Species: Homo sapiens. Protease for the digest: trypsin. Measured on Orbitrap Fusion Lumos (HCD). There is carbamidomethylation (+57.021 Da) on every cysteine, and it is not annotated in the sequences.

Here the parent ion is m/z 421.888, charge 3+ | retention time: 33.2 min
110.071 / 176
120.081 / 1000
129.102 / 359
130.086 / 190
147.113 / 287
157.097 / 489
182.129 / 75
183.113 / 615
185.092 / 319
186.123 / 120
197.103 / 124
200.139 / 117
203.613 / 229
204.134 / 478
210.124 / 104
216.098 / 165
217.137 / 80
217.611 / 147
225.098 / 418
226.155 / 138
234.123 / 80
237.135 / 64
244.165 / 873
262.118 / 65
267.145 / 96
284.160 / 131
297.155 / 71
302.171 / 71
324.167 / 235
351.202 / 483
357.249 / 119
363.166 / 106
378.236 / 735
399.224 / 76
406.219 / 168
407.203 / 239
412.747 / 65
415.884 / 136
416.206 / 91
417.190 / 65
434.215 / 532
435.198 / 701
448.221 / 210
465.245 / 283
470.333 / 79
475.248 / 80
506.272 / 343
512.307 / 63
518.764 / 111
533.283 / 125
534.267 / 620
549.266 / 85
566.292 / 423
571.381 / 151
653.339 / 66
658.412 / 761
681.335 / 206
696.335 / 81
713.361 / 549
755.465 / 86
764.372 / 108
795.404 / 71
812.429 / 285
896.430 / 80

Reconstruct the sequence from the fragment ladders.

In neutral form, the 3+ precursor at m/z 421.888 has a mass of 1262.642 Da.

y-ion series, C-terminus onward, starting at 19.018 (water plus a proton):
y1 147.113: +128.095 = K
y2 204.134: +57.021 = G
y3 351.202: +147.068 = F
y4 465.245: +114.043 = N
y5 566.292: +101.047 = T
y6 713.361: +147.069 = F
y7 812.429: +99.068 = V
Taking the last y ion from MH+ leaves 451.22 = an unread stretch

Putting the steps together: <451.22>VFTNFGK. This is not a full sequence.

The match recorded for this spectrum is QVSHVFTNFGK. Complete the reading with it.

451.22: QVSH, 451.218 by calculation
Calculated mass 1262.641 Da; observed 1262.642 Da.

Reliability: 99%
Fragment annotation: immonium F (120.081), b4-NH3 (435.198), b5-NH3 (534.267), y6 (713.361), b4-H2O (434.215), y3 (351.202), y2 (204.134), y5 (566.292), SH internal (225.098), y1-H2O (129.102), y1 (147.113), y7 (812.429), y4 (465.245), VSH internal (324.167), y4-NH3 (448.221), b6-NH3 (681.335), y1-NH3 (130.086), immonium H (110.071), TN internal (216.098), b4-H2O^2 (217.611), parent-H2O^3 (415.884), b5-H2O (533.283), SH-CO internal (197.103), y2-H2O (186.123), a2 (200.139), y9^2 (518.764), FTN internal (363.166), b2-H2O (210.124), b5-H2O^2 (267.145), y5-NH3 (549.266), y6-NH3 (696.335), y8^2 (475.248), NF-CO internal (234.123), b8-NH3 (896.430), y7-NH3 (795.404), b3-H2O (297.155), NF internal (262.118), HV internal (237.135)